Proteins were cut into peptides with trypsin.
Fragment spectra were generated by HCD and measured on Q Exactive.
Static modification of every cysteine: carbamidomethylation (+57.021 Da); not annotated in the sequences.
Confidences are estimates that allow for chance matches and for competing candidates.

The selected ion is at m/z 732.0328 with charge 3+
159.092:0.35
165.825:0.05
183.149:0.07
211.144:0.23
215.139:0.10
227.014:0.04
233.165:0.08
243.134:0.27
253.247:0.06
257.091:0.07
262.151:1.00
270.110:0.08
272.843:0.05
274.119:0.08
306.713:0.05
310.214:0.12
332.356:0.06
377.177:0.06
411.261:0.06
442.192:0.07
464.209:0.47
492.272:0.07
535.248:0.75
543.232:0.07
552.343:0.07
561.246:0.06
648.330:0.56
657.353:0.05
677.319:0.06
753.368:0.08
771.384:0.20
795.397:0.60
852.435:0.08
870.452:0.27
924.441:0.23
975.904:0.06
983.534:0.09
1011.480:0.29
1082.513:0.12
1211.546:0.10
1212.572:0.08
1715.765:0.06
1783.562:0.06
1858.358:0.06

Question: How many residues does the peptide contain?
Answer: Peptide length = 19 residues.

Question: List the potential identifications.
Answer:
#1 WSWTPLVLEASEFLASDSR (confidence 99%)

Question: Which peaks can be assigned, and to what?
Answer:
y_2+: 262.151
y_3+: 377.177
y_4+: 464.209
y_5+: 535.248
y_6+: 648.330
y_7+: 795.397
y_8+: 924.441
y_9+: 1011.480
y_10+: 1082.513
y_11+: 1211.546
b_2+: 274.119
b_4+: 561.246
b_6+: 771.384
b_7+: 870.452
b_8+: 983.534
b_3-H2O+: 442.192
b_4-H2O+: 543.232
b_6-H2O+: 753.368
b_7-H2O+: 852.435
internal PL-CO: 183.149
internal PL: 211.144
internal LE-CO: 215.139
internal LE: 243.134
internal PLV: 310.214
internal TPLV: 411.261
internal PLVLE: 552.343
imm. W: 159.092